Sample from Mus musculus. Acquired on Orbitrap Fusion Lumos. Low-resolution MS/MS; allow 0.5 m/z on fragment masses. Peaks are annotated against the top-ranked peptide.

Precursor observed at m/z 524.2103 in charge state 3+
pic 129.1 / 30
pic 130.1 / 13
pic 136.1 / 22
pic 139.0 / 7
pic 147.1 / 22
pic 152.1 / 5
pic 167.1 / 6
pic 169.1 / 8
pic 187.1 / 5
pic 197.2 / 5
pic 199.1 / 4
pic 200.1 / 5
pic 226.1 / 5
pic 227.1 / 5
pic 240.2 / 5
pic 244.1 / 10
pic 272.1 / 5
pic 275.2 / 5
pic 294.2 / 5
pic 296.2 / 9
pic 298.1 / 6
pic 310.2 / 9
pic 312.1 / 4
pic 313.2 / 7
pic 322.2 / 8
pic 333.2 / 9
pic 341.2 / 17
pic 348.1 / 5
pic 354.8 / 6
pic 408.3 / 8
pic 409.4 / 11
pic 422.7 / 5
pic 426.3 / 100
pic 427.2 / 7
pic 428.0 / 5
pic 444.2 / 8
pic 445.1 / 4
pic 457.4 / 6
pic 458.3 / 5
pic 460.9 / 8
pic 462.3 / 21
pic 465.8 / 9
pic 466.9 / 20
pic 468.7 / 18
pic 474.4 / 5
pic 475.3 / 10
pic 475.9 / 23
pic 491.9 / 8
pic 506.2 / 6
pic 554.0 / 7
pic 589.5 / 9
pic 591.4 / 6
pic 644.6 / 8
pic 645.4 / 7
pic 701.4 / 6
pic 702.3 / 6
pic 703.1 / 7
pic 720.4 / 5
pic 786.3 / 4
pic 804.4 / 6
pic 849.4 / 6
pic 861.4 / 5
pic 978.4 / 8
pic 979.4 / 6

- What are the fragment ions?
  426.3 = b(7)^2, 129.1 = y(1)-H2O, 147.1 = y(1), 462.3 = y(4), 468.7 = y(12)^3, 296.2 = b(3)-H3PO4 or y(5)^2, 333.2 = y(3), 589.5 = y(10)^2, 978.4 = y(8), 444.2 = y(4)-H2O, 554.0 = y(9)^2, 591.4 = y(5), 506.2 = b(9)-H3PO4^2, 849.4 = y(7), 979.4 = y(8) isotope, 720.4 = y(6)

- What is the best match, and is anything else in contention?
  S[Phospho]PEAKEEEEEGEK [secure]

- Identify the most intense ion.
  Peak m/z 426.3 -> b(7)^2: the first 7 residues (SPEAKEE), charge 2+.

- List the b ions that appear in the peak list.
  b7.